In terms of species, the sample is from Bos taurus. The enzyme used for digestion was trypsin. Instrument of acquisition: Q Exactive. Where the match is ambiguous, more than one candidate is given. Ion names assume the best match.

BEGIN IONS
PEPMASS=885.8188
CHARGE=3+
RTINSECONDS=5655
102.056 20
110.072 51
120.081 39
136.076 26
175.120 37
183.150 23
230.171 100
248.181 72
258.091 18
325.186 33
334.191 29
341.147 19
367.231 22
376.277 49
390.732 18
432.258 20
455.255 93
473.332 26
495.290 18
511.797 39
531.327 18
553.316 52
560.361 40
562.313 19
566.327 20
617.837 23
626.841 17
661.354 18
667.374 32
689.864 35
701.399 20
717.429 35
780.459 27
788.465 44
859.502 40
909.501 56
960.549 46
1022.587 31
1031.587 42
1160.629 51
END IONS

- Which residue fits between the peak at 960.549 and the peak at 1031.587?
  Delta = 71.038; match: alanine (A) (residue mass 71.037).

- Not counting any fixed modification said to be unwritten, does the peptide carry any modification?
  Yes, specifically a TMT 6/10/11-plex tag on the N-terminus.

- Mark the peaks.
  102.056 (immonium E); 110.072 (immonium H); 175.120 (y1); 230.171 (whole tag); 325.186 (b4-H2O^2); 334.191 (b4^2); 367.231 (b1); 390.732 (b5^2); 432.258 (y4); 455.255 (b6^2); 495.290 (b2); 511.797 (b7^2); 531.327 (y5); 553.316 (b8-H2O^2); 566.327 (b3); 617.837 (b9-H2O^2); 626.841 (b9^2); 661.354 (b10-H2O^2); 667.374 (b4); 689.864 (b11-H2O^2); 717.429 (y7); 780.459 (b5); 788.465 (y8); 859.502 (y9); 909.501 (b6); 960.549 (y10); 1022.587 (b7); 1031.587 (y11); 1160.629 (y12)

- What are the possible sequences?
  [+229.1629]-HQATLELTESGVEATAASVVSVAR
Probability correct: 0.90

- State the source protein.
  Serpin family G member 1 (SERPING1, A0AAA9TZ37), residues 422 to 445.

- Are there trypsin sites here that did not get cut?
  No, none.